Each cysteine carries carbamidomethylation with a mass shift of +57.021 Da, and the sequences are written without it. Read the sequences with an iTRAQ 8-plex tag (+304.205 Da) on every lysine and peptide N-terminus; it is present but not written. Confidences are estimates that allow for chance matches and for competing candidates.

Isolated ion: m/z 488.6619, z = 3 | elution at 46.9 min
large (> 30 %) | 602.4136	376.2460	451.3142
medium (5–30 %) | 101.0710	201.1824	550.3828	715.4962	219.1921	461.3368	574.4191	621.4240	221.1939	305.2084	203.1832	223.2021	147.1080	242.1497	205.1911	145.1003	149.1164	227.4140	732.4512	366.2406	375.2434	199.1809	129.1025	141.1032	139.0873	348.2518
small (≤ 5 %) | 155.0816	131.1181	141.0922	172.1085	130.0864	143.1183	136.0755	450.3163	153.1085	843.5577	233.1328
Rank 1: ALLIQAVK (confidence 0.99)
Bond coverage: 6 of 7 | Neutral mass: 1462.964 Da
Identified fragments: immonium Q = 101.0710, internal IQ = 242.1497, cleaved tag = 305.2084, a1 = 348.2518, y4(2+) = 375.2434, b1 = 376.2460, y1 = 451.3142, a2 = 461.3368, y2 = 550.3828, a3 = 574.4191, b3 = 602.4136, y3 = 621.4240, b4 = 715.4962, y4-NH3 = 732.4512, b5 = 843.5577

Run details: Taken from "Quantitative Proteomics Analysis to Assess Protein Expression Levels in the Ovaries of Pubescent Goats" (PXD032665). The sample material stems from Capra hircus. Recorded for this sample: strain: Anhui white goat; material: ovary; itraq mix: prepubertal and pubertal ovaries. Protein digestion was performed with trypsin. Data acquired on Q Exactive HF.